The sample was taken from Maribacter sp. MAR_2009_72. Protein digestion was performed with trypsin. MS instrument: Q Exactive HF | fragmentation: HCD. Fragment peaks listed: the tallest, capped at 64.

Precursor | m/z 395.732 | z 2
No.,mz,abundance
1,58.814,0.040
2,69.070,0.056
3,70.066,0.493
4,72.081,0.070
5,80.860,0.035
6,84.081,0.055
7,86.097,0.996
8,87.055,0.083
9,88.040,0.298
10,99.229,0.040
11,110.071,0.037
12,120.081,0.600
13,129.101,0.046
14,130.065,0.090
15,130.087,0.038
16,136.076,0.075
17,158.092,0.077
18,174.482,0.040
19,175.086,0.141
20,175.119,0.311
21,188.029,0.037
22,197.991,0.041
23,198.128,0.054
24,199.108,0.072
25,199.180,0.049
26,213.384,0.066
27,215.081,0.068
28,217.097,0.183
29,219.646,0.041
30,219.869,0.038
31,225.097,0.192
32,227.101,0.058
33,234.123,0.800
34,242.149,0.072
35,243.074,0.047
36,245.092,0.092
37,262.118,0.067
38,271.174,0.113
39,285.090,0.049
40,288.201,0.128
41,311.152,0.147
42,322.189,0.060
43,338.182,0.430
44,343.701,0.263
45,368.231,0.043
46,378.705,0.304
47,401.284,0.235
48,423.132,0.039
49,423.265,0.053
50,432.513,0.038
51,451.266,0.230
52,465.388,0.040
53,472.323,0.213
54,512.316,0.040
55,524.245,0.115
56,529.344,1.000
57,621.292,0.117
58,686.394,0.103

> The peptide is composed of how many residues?
7 residues in total.

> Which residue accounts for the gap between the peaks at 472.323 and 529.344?
That is a gap of 57.021, so it matches glycine (G) (residue mass 57.021).

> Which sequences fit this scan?
NFGAIIR (0.99)

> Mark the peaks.
86.097 is imm L/I, 87.055 is a1, 120.081 is imm F, 158.092 is y1-17, 175.119 is y1, 234.123 is a2, 242.149 is internal GAI, 245.092 is b2-17, 262.118 is b2, 271.174 is y2-17, 288.201 is y2, 401.284 is y3, 472.323 is y4, 512.316 is y5-17, 529.344 is y5

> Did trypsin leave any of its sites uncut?
There are none.